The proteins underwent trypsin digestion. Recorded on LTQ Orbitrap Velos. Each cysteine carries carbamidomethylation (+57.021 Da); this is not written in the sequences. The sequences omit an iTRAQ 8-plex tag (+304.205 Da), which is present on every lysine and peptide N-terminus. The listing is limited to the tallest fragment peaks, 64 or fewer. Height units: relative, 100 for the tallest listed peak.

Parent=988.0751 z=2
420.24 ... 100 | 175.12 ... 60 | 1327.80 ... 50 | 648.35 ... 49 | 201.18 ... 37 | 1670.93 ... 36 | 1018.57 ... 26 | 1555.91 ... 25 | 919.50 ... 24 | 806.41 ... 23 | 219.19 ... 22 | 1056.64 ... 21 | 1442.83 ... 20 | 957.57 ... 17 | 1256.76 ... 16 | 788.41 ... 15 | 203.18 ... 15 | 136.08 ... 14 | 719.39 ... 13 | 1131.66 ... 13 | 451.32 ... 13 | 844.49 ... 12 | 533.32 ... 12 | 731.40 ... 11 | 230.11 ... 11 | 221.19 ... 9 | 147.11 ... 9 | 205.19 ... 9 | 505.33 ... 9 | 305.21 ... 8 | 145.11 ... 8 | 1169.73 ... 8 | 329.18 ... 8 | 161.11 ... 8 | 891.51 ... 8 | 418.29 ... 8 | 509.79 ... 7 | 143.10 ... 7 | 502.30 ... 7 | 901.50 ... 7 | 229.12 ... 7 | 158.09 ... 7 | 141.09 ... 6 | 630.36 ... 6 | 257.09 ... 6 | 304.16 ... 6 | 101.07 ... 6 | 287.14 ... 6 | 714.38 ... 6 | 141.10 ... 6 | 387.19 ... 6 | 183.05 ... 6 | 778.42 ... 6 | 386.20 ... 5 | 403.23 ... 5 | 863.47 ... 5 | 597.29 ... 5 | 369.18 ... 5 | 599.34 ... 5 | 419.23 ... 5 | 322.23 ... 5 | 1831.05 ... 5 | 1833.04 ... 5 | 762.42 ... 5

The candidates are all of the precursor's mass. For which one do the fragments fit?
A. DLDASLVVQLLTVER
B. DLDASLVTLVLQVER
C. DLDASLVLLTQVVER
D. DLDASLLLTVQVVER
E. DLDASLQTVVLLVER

C, namely DLDASLVLLTQVVER.

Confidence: secure, 99%
Peak assignments: imm Q (101.07), y1-NH3 (158.09), y1 (175.12), int LD (229.12), int TQ (230.11), y2-NH3 (287.14), y2 (304.16), tag ion (305.21), int TQV (329.18), y3-NH3 (386.20), int LDAS (387.19), y3 (403.23), b1 (420.24), y4 (502.30), a2 (505.33), b2 (533.32), y5 (630.36), b3 (648.35), y6-NH3 (714.38), b4 (719.39), y6 (731.40), a5 (778.42), b5-H2O (788.41), b5 (806.41), y7 (844.49), a6 (891.51), b6-H2O (901.50), b6 (919.50), y8 (957.57), b7 (1018.57), y9 (1056.64), b8 (1131.66), y10 (1169.73), y11 (1256.76), y12 (1327.80), y13 (1442.83), y14 (1555.91)